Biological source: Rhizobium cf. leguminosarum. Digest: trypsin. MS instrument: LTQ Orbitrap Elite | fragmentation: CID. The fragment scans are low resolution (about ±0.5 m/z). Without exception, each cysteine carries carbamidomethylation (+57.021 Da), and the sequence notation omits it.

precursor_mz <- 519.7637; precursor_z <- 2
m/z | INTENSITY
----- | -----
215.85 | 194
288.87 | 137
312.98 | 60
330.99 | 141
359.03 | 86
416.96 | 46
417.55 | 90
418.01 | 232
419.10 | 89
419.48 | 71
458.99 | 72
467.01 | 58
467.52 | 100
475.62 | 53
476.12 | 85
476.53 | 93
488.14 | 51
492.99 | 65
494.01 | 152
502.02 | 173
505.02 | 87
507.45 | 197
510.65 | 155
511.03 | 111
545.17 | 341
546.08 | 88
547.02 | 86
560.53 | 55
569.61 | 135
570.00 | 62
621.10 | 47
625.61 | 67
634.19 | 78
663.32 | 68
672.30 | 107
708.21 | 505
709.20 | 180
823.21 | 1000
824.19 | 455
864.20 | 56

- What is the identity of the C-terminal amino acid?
  It is arginine (R).

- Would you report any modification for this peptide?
  No modification to report.

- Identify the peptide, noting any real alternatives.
  SKDYGEIAR [confident, 99%]

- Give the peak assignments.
  359.03 (y3) | 488.14 (y4) | 545.17 (y5) | 708.21 (y6) | 823.21 (y7) | 215.85 (b2) | 330.99 (b3) | 494.01 (b4) | 864.20 (b8) | 312.98 (b3-H2O) | 476.12 (y8^2 or b4-H2O) | 510.65 (prec-H2O^2) | 546.08 (y5 M+1) | 709.20 (y6 M+1) | 824.19 (y7 M+1)

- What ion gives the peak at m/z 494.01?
  Peak at m/z 494.01, assigned b4: the first 4 residues (SKDY), charge 1+.

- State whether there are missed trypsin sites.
  The peptide has 1, after K2.

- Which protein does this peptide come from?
  Chorismate synthase (aroC, B5ZST4, Rhizobium leguminosarum), residues 98 to 106; the same sequence is also encoded elsewhere (other genes: 1).

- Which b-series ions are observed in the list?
  b2, b3, b4 and b8.